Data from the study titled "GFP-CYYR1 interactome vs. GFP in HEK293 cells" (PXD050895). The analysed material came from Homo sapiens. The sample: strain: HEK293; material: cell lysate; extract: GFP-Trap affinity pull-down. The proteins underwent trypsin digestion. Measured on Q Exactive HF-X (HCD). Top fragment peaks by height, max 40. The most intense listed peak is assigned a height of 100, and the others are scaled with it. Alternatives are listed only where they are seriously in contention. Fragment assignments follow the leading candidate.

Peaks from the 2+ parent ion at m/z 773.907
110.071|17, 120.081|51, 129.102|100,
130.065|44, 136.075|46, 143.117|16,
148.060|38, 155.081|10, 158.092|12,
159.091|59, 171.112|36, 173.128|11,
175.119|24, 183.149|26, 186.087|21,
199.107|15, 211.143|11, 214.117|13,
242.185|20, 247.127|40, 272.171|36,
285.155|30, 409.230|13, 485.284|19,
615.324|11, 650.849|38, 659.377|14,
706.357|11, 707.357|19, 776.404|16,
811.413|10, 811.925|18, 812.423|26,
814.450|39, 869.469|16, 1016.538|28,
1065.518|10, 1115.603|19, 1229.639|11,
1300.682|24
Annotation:
* 120.08 = imm F
* 148.06 = y1
* 242.19 = b2
* 247.13 = y2
* 285.16 = internal VNA
* 615.32 = b10^2
* 650.85 = b11^2
* 869.47 = b7
* 1016.54 = b8
* 1115.60 = b9
* 1229.64 = b10
* 1300.68 = b11
Rank 1: LKLQEEQFVNAVE (secure)
Monoisotopic mass: 1545.8039 Da
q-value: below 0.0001
Protein: Xaa-Arg dipeptidase (PM20D2, Q8IYS1)
Protein's organism: Homo sapiens
Precursor neutral mass: 1545.799 Da
Stretches of unproven order: L1-K2, L3-Q7